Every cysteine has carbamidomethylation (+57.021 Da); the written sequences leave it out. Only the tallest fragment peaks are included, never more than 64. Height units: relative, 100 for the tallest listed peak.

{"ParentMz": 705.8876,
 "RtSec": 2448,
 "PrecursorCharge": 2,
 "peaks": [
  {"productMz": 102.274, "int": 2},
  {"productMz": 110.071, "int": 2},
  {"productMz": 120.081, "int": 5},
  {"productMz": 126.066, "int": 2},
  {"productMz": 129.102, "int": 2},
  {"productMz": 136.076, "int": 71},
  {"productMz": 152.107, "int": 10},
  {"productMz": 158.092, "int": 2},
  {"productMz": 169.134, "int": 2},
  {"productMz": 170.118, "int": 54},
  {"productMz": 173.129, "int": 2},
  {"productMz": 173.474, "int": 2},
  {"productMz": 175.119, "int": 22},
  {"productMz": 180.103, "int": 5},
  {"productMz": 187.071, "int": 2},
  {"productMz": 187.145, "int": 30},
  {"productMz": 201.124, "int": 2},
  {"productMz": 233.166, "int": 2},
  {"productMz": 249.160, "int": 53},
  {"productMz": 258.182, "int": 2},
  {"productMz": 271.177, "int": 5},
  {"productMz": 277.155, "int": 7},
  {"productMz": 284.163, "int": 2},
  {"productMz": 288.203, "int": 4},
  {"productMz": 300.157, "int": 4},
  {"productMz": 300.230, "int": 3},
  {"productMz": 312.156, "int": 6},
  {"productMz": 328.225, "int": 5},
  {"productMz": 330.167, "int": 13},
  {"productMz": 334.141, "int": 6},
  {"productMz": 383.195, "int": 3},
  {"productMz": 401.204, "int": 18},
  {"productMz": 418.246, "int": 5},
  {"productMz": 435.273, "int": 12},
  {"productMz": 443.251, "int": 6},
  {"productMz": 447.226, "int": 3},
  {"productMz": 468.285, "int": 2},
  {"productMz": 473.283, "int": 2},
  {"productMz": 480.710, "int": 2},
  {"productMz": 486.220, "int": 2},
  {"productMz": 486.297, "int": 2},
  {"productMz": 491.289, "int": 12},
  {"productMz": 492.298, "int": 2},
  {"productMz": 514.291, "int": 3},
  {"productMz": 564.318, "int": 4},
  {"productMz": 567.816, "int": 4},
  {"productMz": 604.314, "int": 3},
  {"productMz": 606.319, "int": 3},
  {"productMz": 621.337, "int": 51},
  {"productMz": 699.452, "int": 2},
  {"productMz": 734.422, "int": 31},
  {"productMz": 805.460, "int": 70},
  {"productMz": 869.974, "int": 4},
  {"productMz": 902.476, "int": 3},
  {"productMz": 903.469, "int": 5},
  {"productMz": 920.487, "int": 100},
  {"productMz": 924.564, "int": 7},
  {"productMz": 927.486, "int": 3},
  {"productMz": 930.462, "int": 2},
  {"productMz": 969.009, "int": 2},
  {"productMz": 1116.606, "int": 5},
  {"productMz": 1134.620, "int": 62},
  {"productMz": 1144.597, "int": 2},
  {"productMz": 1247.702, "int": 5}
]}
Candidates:
1. YLK[+86.0368]DAIGEFIR | 0.90
Modifications: hydroxyisobutyrylation on K3 | Molecular formula: C66H103N15O19 | Precursor error: +3.7 ppm | Share of listed intensity explained: 78% | Backbone bonds with an ion: 10 of 10 | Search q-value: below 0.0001 | Protein's organism: Mus musculus | Precursor neutral mass: 1409.761 Da | Residues the ladder does not order: none
Explained peaks: y1 (175.12) | y2 (288.20) | y3 (435.27) | y4 (564.32) | y5 (621.34) | y6 (734.42) | y7 (805.46) | y8 (920.49) | y9 (1134.62) | y9 2+ (567.82) | y10 (1247.70) | b2 (277.16) | b3 (491.29) | b4 (606.32) | y1-NH3 (158.09) | y2-NH3 (271.18) | y3-NH3 (418.25) | y5-NH3 (604.31) | y8-H2O (902.48) | y9-H2O (1116.61) | b3-H2O (473.28) | a2 (249.16) | int(DA) (187.07) | int(DAI) (300.16) | int(LK[+86.0368]-CO) (300.23) | int(LK[+86.0368]) (328.23) | int(K[+86.0368]D) (330.17) | int(GEF) (334.14) | int(K[+86.0368]DA) (401.20) | int(LK[+86.0368]D) (443.25) | int(IGEF) (447.23) | int(LK[+86.0368]DA) (514.29) | F immonium (120.08) | Y immonium (136.08)

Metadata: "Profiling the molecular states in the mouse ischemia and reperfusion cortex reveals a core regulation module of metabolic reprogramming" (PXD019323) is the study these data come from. The sample originates from Mus musculus. Proteolysis was carried out with trypsin. The fragmentation method was HCD, and the measurements were made on Q Exactive Plus.